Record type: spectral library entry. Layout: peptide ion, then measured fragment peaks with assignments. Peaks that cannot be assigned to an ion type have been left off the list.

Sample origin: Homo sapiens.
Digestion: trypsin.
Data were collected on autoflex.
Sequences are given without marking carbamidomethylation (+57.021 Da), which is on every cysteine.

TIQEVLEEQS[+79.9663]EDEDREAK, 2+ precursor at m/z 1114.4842
343.195 = 20.30% <b3>
387.149 = 6.28% <internal EEQ>
470.260 = 10.89% <internal IQEV>
472.237 = 52.87% <b4>
503.292 = 8.41% <y4>
553.297 = 9.67% <b5-H2O>
571.304 = 51.35% <b5>
618.312 = 9.97% <y5>
666.382 = 17.92% <b6-H2O>
684.388 = 15.80% <b6>
747.359 = 25.82% <y6>
813.435 = 8.81% <b7>
862.386 = 8.66% <y7>
992.442 = 9.92% <b17-H3PO4^2>
1060.445 = 9.42% <y9-H3PO4>
1065.495 = 100.00% <precursor-H3PO4^2>
1105.468 = 20.96% <precursor-H2O^2>
1158.429 = 9.52% <y9>
1188.503 = 11.09% <y10-H3PO4>
1317.561 = 6.48% <y11-H3PO4>
Certainty: 0.99

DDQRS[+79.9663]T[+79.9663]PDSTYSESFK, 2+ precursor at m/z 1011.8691
381.211 = 21.68% <y3>
451.180 = 8.11% <internal SESF>
466.200 = 7.45% <y8-NH3^2>
597.296 = 9.34% <y5>
682.217 = 18.06% <b5>
760.345 = 11.76% <y6>
765.259 = 39.45% <b6-H3PO4>
843.387 = 10.67% <y7-H2O>
856.778 = 14.36% <b14-NH3^2>
863.232 = 26.36% <b6>
888.337 = 19.25% <y14-NH3^2>
905.367 = 11.81% <y15-H3PO4^2>
938.819 = 8.92% <b15^2>
948.427 = 22.48% <y8>
954.365 = 13.95% <y15^2>
962.879 = 100.00% <precursor-H3PO4^2>
1002.857 = 11.00% <precursor-H2O^2>
1003.361 = 35.79% <precursor-NH3^2>
1075.300 = 11.47% <b8>
1160.508 = 58.65% <y10>
Certainty: 0.99